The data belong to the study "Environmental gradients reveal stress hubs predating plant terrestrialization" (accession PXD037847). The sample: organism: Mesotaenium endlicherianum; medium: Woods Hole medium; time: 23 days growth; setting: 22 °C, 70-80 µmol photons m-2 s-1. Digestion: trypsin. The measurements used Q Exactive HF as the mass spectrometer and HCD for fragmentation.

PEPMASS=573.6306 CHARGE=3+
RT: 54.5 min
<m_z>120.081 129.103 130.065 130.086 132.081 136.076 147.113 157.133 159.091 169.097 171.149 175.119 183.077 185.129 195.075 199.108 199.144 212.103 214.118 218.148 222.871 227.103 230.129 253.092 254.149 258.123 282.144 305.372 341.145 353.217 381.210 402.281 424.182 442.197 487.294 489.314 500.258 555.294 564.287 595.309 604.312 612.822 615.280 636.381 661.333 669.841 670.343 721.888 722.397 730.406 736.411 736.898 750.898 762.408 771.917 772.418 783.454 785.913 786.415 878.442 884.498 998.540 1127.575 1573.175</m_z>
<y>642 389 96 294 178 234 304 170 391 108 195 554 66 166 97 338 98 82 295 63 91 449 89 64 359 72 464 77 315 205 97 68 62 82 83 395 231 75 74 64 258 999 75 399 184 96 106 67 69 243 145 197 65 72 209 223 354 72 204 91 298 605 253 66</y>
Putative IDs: {"(pyro)-QAVVNPENTFFSVKR": "near certain"}
Monoisotopic mass: 1717.8788 Da | Precursor mass error: -5.1 ppm | Share of listed intensity explained: 61% | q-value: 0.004 | Order not fixed by the main ion series: Q1-A2, V13-K14
Interpreted peaks:
y1+	175.119
y3+	402.281
y4+	489.314
y5+	636.381
y6+	783.454
y7+	884.498
y8+	998.540
y9+	1127.575
y10++	612.822
y11++	669.841
b2+	183.077
b3+	282.144
b4+	381.210
y9-H2O++	555.294
y10-NH3++	604.312
y11-NH3++	661.333
a3+	254.149
a4+	353.217
int(VV-CO)	171.149
int(PE-CO)	199.108
int(VV)	199.144
int(NP)	212.103
int(VN)	214.118
int(PE)	227.103
int(NPE)	341.145
F immonium	120.081
y11++ isotope	670.343